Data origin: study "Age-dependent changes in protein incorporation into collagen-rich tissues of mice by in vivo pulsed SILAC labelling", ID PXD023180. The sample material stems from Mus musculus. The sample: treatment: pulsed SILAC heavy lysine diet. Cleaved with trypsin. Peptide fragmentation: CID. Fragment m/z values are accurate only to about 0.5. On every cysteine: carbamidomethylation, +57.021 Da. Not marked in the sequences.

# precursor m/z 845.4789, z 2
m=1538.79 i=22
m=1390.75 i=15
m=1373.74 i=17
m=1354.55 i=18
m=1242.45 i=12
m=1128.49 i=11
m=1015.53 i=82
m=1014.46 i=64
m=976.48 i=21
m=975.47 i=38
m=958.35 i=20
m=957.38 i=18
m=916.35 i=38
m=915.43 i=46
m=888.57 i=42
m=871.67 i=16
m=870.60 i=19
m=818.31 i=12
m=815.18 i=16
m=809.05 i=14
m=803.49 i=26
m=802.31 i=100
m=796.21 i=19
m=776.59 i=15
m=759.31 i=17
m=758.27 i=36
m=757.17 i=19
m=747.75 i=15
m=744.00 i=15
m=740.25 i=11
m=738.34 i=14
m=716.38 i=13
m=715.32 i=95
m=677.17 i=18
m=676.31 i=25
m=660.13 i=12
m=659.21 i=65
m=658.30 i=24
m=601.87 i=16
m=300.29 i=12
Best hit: TLFSNIVLSGGSTLFK[Label:13C(6)] - highly likely
Formula: C72[13C]6H126N18O23
Calculated monoisotopic mass: 1688.9445 Da
Precursor error: -0.7 ppm
Share of listed intensity explained: 65%
Bond coverage: 6 of 15
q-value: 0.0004
Explained peaks: [(300.29, "y2"), (715.32, "y7"), (802.31, "y8"), (915.43, "y9"), (1014.46, "y10"), (738.34, "y14 2+"), (676.31, "b6"), (888.57, "b8"), (975.47, "b9"), (1390.75, "b14"), (659.21, "b6-NH3"), (758.27, "b7-NH3"), (957.38, "b9-H2O"), (958.35, "b9-NH3"), (1373.74, "b14-NH3"), (658.30, "y6 or b6-H2O"), (660.13, "b6-NH3 13C"), (716.38, "y7 13C"), (759.31, "b7-NH3 13C"), (803.49, "y8 13C"), (976.48, "b9 13C")]